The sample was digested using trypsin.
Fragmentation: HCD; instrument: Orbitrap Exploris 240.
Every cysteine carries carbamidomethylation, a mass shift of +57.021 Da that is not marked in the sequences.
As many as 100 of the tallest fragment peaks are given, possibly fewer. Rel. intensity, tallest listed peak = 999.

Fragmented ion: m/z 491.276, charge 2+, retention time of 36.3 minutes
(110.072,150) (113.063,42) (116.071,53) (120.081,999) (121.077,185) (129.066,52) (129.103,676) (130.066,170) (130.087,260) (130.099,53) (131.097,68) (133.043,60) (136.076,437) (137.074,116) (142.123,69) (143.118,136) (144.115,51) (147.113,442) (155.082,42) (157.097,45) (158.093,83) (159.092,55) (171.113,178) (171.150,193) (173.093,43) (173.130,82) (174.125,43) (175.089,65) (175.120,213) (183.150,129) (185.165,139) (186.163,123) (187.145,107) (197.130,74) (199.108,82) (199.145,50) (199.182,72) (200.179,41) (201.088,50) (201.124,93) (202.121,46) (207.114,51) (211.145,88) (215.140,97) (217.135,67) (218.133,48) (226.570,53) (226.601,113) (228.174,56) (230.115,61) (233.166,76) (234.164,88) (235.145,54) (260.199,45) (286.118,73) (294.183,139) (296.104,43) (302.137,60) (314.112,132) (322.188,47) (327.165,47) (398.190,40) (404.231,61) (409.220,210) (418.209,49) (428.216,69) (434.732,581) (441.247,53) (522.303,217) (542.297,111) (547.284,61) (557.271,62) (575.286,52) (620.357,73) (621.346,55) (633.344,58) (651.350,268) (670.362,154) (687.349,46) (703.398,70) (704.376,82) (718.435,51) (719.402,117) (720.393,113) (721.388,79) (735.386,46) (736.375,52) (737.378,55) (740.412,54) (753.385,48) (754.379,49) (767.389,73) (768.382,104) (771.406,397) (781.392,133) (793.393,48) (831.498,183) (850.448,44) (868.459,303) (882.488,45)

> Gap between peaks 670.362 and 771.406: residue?
A gap of 101.044 fits threonine (T), residue mass 101.048.

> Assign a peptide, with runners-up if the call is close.
LPTQTFFK
Confidence: almost certain

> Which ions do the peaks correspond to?
120.081 [imm. F] | 129.103 [y1-H2O] | 130.087 [y1-NH3] | 147.113 [y1] | 183.150 [a2] | 211.145 [b2] | 294.183 [y2] | 327.165 [y5-NH3²⁺] | 428.216 [internal PTQT] | 434.732 [y7²⁺] | 441.247 [y3] | 542.297 [y4] | 575.286 [internal PTQTF] | 670.362 [y5] | 753.385 [y6-H2O] | 754.379 [y6-NH3] | 771.406 [y6] | 850.448 [y7-H2O] | 868.459 [y7]

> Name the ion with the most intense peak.
m/z 120.081 is identified as imm. F, representing the immonium ion of phenylalanine.

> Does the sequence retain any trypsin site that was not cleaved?
Count: 0.

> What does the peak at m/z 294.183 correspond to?
Ion: y2. m/z: 294.183. Corresponds to the last 2 residues (FK), charge 1+.

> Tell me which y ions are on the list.
y1, y2, y3, y4, y5, y6 and y7.